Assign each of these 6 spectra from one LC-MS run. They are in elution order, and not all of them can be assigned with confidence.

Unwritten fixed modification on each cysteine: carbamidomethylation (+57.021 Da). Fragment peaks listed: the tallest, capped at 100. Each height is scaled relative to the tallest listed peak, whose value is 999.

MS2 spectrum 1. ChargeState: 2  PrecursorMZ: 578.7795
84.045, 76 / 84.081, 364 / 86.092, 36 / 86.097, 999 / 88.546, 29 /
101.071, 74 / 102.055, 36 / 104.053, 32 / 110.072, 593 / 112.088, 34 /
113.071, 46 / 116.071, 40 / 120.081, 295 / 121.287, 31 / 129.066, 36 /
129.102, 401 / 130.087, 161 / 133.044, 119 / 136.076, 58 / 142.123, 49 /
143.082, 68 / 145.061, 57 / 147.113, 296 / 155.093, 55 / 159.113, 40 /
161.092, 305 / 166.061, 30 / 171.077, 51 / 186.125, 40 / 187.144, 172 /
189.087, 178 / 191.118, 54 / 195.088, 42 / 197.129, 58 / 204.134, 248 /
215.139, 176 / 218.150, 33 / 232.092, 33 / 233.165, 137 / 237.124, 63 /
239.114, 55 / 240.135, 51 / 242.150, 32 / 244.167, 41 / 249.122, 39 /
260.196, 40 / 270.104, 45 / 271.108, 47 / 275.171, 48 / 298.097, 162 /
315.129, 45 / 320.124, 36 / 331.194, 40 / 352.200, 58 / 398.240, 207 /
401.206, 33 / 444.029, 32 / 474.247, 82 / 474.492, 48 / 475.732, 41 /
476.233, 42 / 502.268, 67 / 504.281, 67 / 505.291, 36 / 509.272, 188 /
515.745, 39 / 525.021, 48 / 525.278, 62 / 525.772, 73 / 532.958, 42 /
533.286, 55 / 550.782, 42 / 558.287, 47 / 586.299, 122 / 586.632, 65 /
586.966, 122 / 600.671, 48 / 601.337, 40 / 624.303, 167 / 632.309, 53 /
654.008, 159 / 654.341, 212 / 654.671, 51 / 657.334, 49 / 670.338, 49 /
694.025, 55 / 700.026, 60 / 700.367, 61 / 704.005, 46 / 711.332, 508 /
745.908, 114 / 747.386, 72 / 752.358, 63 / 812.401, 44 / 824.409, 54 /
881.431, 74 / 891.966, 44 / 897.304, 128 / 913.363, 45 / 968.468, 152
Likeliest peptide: TSSGLSN(deam)SFAGK
ID confidence: confident
Theoretical neutral mass: 1155.5408 Da
Mass error: +3.2 ppm
Share of listed intensity explained: 46%
Residues the ladder does not order: T1-S2, S8-F9
Peaks accounted for: 86.097 (imm. L/I) | 711.332 (y7) | 129.102 (y1-H2O) | 84.081 (imm. K-NH3) | 161.092 (a2) | 147.113 (y1) | 120.081 (imm. F) | 204.134 (y2) | 509.272 (y5) | 189.087 (b2) | 624.303 (y6) | 130.087 (y1-NH3) | 968.468 (y10) | 881.431 (y9) | 824.409 (y8) | 171.077 (b2-H2O) | 275.171 (y3) | 315.129 (b4-H2O) | 476.233 (y10-H2O^2+ 13C) | 475.732 (y10-H2O^2+) | 186.125 (y2-H2O) | 232.092 (int SSG)

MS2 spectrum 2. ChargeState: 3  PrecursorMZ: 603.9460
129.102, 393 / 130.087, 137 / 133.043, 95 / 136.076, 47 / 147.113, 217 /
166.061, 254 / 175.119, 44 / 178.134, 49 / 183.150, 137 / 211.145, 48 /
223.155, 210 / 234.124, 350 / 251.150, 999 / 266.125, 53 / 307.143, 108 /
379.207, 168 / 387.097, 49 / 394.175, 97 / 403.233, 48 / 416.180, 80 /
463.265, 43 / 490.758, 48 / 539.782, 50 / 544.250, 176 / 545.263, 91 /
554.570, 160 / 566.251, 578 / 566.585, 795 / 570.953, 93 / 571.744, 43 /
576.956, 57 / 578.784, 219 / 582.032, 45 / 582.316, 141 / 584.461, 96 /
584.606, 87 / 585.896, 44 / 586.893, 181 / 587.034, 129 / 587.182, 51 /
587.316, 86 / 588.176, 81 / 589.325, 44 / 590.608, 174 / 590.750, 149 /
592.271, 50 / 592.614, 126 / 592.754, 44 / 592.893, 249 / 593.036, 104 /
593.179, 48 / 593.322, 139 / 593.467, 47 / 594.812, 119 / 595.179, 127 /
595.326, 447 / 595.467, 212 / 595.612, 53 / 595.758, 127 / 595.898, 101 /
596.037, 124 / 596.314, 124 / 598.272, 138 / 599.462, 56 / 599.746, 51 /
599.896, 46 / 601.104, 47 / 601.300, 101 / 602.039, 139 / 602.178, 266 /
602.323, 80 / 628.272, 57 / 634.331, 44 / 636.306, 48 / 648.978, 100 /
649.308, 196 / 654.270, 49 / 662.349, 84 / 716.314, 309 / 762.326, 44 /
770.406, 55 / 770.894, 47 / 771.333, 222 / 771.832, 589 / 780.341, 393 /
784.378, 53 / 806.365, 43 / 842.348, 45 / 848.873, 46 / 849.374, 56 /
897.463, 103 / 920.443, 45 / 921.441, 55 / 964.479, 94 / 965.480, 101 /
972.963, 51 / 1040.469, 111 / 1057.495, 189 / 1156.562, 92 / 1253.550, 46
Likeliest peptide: LHQCDVCLRSFSCK
ID confidence: confident
Theoretical neutral mass: 1808.8120 Da
Mass error: +2.3 ppm
Share of listed intensity explained: 47%
Residues the ladder does not order: C4-D5, S10-F11
Peaks accounted for: 251.150 (b2) | 566.585 (y13^3+ 13C) | 771.832 (y12-NH3^2+) | 566.251 (y13^3+) | 780.341 (y12^2+) | 129.102 (y1-H2O) | 716.314 (y11^2+) | 771.333 (y12-H2O^2+) | 578.784 (y9^2+) | 147.113 (y1) | 223.155 (a2) | 1057.495 (y8) | 379.207 (b3) | 598.272 (precursor-NH3^3+) | 130.087 (y1-NH3) | 1040.469 (y8-NH3) | 307.143 (y2) | 897.463 (y7) | 394.175 (y3) | 133.043 (imm. C(cam)) | 1156.562 (y9) | 628.272 (y5) | 849.374 (y13^2+ 13C) | 784.378 (y6) | 654.270 (b5) | 848.873 (y13^2+)

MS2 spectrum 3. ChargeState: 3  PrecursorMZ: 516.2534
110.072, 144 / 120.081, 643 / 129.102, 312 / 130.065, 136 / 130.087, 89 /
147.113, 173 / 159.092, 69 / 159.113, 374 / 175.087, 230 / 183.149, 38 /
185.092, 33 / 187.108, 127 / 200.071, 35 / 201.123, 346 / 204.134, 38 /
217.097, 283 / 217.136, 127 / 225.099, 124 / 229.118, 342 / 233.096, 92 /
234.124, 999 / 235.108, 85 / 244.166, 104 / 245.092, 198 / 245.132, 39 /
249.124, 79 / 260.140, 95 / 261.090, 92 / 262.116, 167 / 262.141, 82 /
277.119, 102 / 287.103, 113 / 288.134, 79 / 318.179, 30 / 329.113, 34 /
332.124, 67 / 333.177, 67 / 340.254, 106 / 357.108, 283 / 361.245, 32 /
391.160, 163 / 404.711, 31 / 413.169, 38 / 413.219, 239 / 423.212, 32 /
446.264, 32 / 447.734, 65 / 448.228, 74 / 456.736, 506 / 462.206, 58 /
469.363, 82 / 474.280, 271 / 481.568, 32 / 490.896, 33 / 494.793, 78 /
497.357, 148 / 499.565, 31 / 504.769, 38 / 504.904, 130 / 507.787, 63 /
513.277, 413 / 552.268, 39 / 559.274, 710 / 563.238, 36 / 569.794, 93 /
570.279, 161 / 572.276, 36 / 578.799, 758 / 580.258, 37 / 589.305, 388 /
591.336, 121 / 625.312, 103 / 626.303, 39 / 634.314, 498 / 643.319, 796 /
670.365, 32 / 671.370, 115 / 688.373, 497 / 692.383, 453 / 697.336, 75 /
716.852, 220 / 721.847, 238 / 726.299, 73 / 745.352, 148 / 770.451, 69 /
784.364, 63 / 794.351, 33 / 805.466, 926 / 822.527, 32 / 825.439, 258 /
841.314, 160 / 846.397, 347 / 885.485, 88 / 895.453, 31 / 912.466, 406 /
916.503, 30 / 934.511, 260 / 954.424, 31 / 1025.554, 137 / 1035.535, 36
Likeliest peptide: NFEMLSHVDRNGK
ID confidence: confident
Theoretical neutral mass: 1545.7358 Da
Mass error: +1.7 ppm
Share of listed intensity explained: 56%
Residues the ladder does not order: none
Peaks accounted for: 234.124 (a2) | 643.319 (y11^2+) | 578.799 (y10^2+) | 120.081 (imm. F) | 456.736 (y8^2+) | 634.314 (y11-H2O^2+) | 688.373 (y6) | 513.277 (y9^2+) | 912.466 (y8) | 589.305 (y5) | 201.123 (int LS) | 129.102 (y1-H2O) | 474.280 (y4) | 825.439 (y7) | 413.219 (y7^2+) | 716.852 (y12^2+) | 245.092 (b2-NH3) | 147.113 (y1) | 262.116 (b2) | 391.160 (b3) | 570.279 (y10-NH3^2+) | 110.072 (imm. H) | 1025.554 (y9) | 187.108 (y2-NH3) | 217.136 (int ML-CO) | 225.099 (int SH) | 277.119 (int FE) | 569.794 (y10-H2O^2+) | 233.096 (int EM-CO) | 261.090 (int EM) | 130.087 (y1-NH3) | 249.124 (int FE-CO) | 448.228 (y8-NH3^2+) | 447.734 (y8-H2O^2+) | 245.132 (int ML) | 504.769 (y9-NH3^2+) | 204.134 (y2) | 572.276 (y5-NH3) | 670.365 (y6-H2O) | 404.711 (y7-NH3^2+) | 318.179 (y3)

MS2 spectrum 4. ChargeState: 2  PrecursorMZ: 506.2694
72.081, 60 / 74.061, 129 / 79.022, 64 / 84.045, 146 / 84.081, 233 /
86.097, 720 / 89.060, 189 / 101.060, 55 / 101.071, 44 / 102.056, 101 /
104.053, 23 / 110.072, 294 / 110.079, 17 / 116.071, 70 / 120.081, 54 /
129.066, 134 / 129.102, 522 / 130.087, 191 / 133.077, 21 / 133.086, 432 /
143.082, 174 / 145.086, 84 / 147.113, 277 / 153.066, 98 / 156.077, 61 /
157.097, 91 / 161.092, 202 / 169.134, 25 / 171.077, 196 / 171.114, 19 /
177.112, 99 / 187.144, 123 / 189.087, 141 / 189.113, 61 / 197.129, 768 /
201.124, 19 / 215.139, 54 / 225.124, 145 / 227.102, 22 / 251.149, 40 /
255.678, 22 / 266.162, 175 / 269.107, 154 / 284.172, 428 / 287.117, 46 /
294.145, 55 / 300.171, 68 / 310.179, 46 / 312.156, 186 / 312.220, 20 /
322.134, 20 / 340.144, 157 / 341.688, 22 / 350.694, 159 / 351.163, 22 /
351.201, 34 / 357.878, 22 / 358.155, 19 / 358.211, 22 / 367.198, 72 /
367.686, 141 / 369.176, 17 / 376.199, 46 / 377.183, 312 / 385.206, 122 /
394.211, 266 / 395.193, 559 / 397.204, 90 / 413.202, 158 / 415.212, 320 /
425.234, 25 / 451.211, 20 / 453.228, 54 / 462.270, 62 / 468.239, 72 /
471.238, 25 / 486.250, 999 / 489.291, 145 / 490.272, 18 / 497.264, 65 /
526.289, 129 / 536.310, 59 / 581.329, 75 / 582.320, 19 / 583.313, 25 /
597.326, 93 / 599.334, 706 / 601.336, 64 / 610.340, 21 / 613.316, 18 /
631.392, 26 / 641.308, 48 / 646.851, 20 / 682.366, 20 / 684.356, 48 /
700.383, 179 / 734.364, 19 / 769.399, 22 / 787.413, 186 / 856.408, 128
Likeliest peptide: HSSTLTTHK
ID confidence: unlikely
Peaks accounted for: 86.097 (imm. L/I) | 129.102 (y1-H2O) | 284.172 (y2) | 110.072 (imm. H) | 147.113 (y1) | 84.081 (imm. K-NH3) | 130.087 (y1-NH3) | 266.162 (y2-H2O) | 74.061 (imm. T) | 385.206 (y7-H2O^2+) | 581.329 (y5-H2O) | 497.264 (precursor-H2O^2+) | 582.320 (y5-NH3)

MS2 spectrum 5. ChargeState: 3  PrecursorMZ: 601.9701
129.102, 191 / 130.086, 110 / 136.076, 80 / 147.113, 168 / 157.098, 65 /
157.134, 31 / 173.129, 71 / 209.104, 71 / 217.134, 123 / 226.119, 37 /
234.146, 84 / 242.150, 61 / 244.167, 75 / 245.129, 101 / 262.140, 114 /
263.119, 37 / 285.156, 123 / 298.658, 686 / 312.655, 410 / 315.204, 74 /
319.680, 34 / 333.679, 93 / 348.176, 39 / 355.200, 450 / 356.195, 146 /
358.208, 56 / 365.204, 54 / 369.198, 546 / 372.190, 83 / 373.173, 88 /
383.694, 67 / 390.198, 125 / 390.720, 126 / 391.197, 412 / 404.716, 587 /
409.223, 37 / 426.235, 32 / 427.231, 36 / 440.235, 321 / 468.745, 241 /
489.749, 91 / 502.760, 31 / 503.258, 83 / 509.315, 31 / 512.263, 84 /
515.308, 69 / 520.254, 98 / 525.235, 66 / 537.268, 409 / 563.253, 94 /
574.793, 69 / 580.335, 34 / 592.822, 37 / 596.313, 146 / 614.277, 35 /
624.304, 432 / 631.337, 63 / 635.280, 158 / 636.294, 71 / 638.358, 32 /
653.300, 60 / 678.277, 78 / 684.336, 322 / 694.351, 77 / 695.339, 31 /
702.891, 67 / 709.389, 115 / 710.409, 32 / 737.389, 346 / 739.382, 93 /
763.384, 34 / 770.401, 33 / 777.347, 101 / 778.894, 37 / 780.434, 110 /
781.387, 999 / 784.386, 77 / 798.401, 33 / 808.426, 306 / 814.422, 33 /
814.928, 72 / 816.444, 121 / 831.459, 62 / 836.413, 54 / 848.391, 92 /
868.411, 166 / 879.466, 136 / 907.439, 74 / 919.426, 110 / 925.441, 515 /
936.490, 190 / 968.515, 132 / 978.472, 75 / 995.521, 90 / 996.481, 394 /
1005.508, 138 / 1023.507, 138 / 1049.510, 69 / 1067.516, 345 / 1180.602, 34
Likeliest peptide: AHRCVLAAGSPFFQDK
ID confidence: confident
Theoretical neutral mass: 1802.8886 Da
Mass error: -0.1 ppm
Share of listed intensity explained: 68%
Residues the ladder does not order: A1-H2
Peaks accounted for: 781.387 (y6) | 404.716 (b7^2+) | 369.198 (b6^2+) | 925.441 (y8) | 624.304 (b5) | 391.197 (y6^2+) | 312.655 (b5^2+) | 537.268 (y4) | 996.481 (y9) | 737.389 (b6) | 1067.516 (y10) | 684.336 (y5) | 440.235 (b8^2+) | 808.426 (b7) | 468.745 (b9^2+) | 129.102 (y1-H2O) | 936.490 (b9) | 147.113 (y1) | 868.411 (y7) | 635.280 (int PFFQD) | 1023.507 (b10) | 1005.508 (b10-H2O) | 879.466 (b8) | 390.198 (y3) | 217.134 (int PF-CO) | 709.389 (a6) | 262.140 (y2) | 780.434 (a7) | 130.086 (y1-NH3) | 245.129 (int PF) | 520.254 (int PFFQ) | 995.521 (a10) | 373.173 (y3-NH3) | 512.263 (b10^2+) | 503.258 (b10-H2O^2+) | 372.190 (y3-H2O) | 978.472 (y9-H2O) | 907.439 (y8-H2O) | 209.104 (b2) | 1049.510 (y10-H2O) | 525.235 (b4) | 631.337 (y12-H2O^2+) | 365.204 (b3) | 348.176 (b3-NH3) | 263.119 (b4^2+) | 1180.602 (y11) | 763.384 (y6-H2O) | 798.401 (y14^2+)

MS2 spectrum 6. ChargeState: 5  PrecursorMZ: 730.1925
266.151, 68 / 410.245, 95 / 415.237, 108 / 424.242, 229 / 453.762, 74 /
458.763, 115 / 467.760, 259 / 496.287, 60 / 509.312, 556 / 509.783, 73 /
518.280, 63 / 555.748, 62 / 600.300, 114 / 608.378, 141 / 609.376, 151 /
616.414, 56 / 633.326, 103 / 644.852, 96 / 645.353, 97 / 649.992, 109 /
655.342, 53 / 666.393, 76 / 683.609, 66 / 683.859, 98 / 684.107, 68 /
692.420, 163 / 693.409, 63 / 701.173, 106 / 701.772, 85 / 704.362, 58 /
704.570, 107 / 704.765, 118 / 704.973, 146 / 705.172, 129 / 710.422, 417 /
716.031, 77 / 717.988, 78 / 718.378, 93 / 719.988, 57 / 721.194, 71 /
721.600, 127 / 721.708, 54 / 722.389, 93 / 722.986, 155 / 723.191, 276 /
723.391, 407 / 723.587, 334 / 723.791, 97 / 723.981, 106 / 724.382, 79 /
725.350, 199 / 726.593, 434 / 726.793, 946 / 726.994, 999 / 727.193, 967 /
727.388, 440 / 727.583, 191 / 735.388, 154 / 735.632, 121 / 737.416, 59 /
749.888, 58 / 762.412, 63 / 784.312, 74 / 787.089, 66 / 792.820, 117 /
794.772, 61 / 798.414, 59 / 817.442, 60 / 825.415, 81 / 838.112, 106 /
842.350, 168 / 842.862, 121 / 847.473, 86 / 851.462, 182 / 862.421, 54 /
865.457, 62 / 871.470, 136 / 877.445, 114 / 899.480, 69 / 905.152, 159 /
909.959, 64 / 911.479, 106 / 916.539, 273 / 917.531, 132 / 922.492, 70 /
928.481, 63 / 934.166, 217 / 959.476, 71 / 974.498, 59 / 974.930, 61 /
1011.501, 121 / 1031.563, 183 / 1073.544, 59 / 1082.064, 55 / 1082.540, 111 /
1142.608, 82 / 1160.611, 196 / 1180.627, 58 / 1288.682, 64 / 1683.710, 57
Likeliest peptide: RPELLTHSTTEVTQPRTNTPVKEDWNVRITK
ID confidence: probable
Theoretical neutral mass: 3645.9227 Da
Mass error: +0.9 ppm
Share of listed intensity explained: 50%
Residues the ladder does not order: R1-L4, T10-E11, V12-T17, N18-T19, P20-V21, W25-N26, V27-K31
Peaks accounted for: 726.994 (precursor-NH3^5+ 13C) | 727.193 (precursor-NH3^5+ 13C2) | 726.793 (precursor-NH3^5+) | 727.388 (precursor-NH3^5+ 13C3) | 726.593 (precursor-H2O^5+) | 710.422 (b6) | 916.539 (y7) | 467.760 (b8^2+) | 424.242 (b7^2+) | 934.166 (y24^3+) | 1160.611 (y9) | 1031.563 (y8) | 692.420 (b6-H2O) | 905.152 (y23^3+) | 609.376 (b5) | 871.470 (y22^3+) | 458.763 (y7^2+) | 415.237 (b7-H2O^2+) | 633.326 (b11^2+) | 645.353 (y10^2+ 13C) | 644.852 (y10^2+) | 847.473 (b7) | 1142.608 (y9-H2O) | 724.382 (b13-H2O^2+) | 787.089 (b21^3+) | 1288.682 (y10) | 518.280 (b9^2+) | 794.772 (y20^3+) | 496.287 (b4) | 1073.544 (b19-NH3^2+) | 974.498 (b17^2+) | 616.414 (y5) | 1082.064 (b19^2+) | 721.708 (b19^3+)

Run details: Derived from Homo sapiens. Experimental condition: strain: U2OS; treatment: untreated; time: 0 h; extract: His10-SUMO-2 conjugate purification (denaturing). Proteins were proteolysed with trypsin. The spectra were recorded with HCD fragmentation.